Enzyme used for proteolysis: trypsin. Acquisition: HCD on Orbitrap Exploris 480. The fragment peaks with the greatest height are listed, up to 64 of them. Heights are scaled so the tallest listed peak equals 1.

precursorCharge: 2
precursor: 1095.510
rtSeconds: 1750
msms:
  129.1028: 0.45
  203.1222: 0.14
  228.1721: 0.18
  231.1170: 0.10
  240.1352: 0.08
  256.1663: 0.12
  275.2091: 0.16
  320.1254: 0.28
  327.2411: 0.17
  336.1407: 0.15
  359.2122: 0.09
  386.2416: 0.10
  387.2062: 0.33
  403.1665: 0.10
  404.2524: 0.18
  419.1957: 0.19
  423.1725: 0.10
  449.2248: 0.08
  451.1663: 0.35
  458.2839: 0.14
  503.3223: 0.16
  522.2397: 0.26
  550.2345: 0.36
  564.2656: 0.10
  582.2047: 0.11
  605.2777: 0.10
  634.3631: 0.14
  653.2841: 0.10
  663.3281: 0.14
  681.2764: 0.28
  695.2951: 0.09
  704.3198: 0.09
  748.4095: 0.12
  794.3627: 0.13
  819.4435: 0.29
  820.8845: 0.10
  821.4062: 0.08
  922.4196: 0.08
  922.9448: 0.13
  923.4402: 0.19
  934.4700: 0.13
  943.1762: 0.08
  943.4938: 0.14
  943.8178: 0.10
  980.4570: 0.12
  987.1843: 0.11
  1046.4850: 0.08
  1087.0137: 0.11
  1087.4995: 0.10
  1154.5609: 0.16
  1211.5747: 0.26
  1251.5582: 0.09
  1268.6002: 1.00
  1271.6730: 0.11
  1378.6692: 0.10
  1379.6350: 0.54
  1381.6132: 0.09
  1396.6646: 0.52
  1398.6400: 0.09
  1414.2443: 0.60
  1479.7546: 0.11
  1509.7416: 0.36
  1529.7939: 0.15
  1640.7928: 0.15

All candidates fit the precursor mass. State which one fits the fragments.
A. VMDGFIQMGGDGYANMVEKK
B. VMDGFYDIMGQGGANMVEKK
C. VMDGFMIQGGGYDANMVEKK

Choice C, VMDGFMIQGGGYDANMVEKK. How many b and y ions does each candidate match? 18 for A, 13 for B and 21 for C.

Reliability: 0.99
Labelled peaks: [(275.2091, "y2"), (404.2524, "y3"), (503.3223, "y4"), (634.3631, "y5"), (748.4095, "y6"), (819.4435, "y7"), (934.4700, "y8"), (1154.5609, "y10"), (1211.5747, "y11"), (1268.6002, "y12"), (1396.6646, "y13"), (1509.7416, "y14"), (1640.7928, "y15"), (922.9448, "y17^2+"), (980.4570, "y18^2+"), (231.1170, "b2"), (403.1665, "b4"), (550.2345, "b5"), (681.2764, "b6"), (794.3627, "b7"), (922.4196, "b8"), (129.1028, "y1-H2O"), (386.2416, "y3-H2O"), (1379.6350, "y13-NH3"), (203.1222, "a2"), (522.2397, "a5"), (653.2841, "a6"), (320.1254, "internal DGF"), (336.1407, "internal GFM"), (449.2248, "internal GFMI"), (451.1663, "internal MDGF"), (923.4402, "y17^2+ 13C")]